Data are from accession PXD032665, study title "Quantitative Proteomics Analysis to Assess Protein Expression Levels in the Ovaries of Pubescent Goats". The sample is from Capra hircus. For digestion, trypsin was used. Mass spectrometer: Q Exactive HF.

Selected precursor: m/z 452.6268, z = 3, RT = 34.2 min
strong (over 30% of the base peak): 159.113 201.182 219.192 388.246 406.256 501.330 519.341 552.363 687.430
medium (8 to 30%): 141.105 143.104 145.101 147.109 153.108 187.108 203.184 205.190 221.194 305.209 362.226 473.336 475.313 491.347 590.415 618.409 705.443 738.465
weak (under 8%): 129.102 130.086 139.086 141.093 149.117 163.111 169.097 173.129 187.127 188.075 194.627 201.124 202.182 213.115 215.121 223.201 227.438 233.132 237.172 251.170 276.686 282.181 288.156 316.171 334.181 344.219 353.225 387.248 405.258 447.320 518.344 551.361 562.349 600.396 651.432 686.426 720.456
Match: [+304.2054]-TLVSVTK[+304.2054], 98%
Formula: C47[13C]14H110N14[15N]2O17
Bond coverage: 5 of 6
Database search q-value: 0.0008
Neutral mass: 1354.859 Da
Annotated peaks: b2 (519.341); b1 (406.256); y2 (552.363); b4-H2O (687.430); int. VS-CO (159.113); b2-H2O (501.330); b3 (618.409); a2 (491.347); b4 (705.443); whole tag (305.209); int. VS (187.108); y4 (738.465); a3 (590.415); y3 (651.432); y2^2+ (276.686); int. VS-H2O (169.097); int. VT (201.124); int. VT-CO (173.129); int. SVT (288.156); b3-H2O (600.396); y4-H2O (720.456)